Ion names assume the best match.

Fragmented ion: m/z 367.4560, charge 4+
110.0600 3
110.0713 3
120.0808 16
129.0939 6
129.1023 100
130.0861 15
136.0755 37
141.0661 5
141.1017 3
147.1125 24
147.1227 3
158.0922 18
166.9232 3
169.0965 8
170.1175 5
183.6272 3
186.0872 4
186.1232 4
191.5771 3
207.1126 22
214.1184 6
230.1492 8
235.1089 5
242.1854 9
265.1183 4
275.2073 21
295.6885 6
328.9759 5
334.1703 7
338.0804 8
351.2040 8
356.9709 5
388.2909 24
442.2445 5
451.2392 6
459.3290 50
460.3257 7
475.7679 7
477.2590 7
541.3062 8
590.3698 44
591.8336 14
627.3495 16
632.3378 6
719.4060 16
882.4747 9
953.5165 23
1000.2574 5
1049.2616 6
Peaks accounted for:
* 129.1023 = y1-H2O
* 130.0861 = y1-NH3
* 136.0755 = immonium Y
* 147.1125 = y1
* 158.0922 = NA-CO internal
* 186.0872 = NA internal
* 186.1232 = a2
* 207.1126 = AY-CO internal
* 214.1184 = b2
* 230.1492 = TK internal
* 235.1089 = AY internal
* 242.1854 = LK internal
* 275.2073 = y2
* 295.6885 = y5^2+
* 351.2040 = y6-H2O^2+
* 388.2909 = y3
* 459.3290 = y4
* 477.2590 = y8^2+
* 541.3062 = y9^2+
* 590.3698 = y5
* 591.8336 = y10^2+
* 627.3495 = y11^2+
* 719.4060 = y6
* 882.4747 = y7
* 953.5165 = y8
Match: VNATKAYEMALKK 0.99
Monoisotopic mass: 1465.7963 Da
Precursor error: -0.9 ppm
Matched intensity: 79%
Cleavages seen: 11 of 12
Organism: Homo sapiens
Residues whose order the peaks leave open: V1-N2

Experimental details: Sample species: Homo sapiens. Proteins were digested with trypsin. Fragment ions were generated by HCD.